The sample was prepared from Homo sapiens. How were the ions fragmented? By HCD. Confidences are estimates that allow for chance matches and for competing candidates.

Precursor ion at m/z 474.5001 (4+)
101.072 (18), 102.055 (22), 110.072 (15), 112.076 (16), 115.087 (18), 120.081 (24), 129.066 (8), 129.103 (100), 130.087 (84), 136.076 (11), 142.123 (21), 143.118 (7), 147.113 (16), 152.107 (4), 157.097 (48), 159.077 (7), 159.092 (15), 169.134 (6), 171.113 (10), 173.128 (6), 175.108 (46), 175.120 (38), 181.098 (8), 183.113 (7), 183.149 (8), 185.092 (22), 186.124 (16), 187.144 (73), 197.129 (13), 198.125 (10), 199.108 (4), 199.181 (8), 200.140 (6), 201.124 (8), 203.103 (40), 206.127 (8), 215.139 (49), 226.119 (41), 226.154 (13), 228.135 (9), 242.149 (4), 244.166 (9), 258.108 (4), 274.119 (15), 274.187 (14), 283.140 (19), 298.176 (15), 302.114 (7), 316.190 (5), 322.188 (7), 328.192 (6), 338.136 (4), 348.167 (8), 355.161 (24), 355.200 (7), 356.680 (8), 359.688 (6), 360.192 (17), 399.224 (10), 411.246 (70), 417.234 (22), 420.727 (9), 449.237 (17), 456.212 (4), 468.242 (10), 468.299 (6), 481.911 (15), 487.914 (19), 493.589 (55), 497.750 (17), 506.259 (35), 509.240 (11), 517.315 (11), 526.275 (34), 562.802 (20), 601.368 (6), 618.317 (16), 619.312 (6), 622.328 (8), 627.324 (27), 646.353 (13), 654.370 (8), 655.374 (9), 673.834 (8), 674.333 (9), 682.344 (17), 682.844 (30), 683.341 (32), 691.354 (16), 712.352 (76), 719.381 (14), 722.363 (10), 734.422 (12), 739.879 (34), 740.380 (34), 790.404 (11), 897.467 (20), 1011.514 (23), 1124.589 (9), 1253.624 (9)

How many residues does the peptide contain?
Number of residues: 16.

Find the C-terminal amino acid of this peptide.
That is arginine (R).

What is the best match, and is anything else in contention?
TTITPQEINGKWDHVR
Reliability: 99%

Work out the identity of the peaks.
175.120: y1
274.187: y2
411.246: y3
206.127: y3 2+
526.275: y4
712.352: y5
356.680: y5 2+
420.727: y6 2+
897.467: y7
449.237: y7 2+
1011.514: y8
506.259: y8 2+
1124.589: y9
562.802: y9 2+
627.324: y10 2+
691.354: y11 2+
739.879: y12 2+
493.589: y12 3+
790.404: y13 2+
203.103: b2
316.190: b3
417.234: b4
348.167: y5-NH3 2+
497.750: y8-NH3 2+
618.317: y10-H2O 2+
682.344: y11-H2O 2+
682.844: y11-NH3 2+
185.092: b2-H2O
298.176: b3-H2O
399.224: b4-H2O
175.108: a2
171.113: int(TP-CO)
181.098: int(TP-H2O)
186.124: int(GK)
187.144: int(TI-CO)
197.129: int(TI-H2O)
198.125: int(PQ-CO)
199.108: int(TP)
200.140: int(IN-CO)
215.139: int(TI)
226.119: int(PQ)
228.135: int(IN)
258.108: int(QE)
274.119: int(WD-CO)
302.114: int(WD)
355.161: int(PQE)
456.212: int(TPQE)
468.242: int(PQEI)
101.072: imm(Q)
102.055: imm(E)
110.072: imm(H)
159.092: imm(W)
683.341: y11-NH3 2+ M+1
740.380: y12 2+ M+1

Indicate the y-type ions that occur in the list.
y1, y2, y3, y4, y5, y6, y7, y8, y9, y10, y11, y12 and y13.

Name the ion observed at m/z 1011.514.
The annotation at m/z 1011.514 is y8, which stands for the last 8 residues (NGKWDHVR), charge 1+.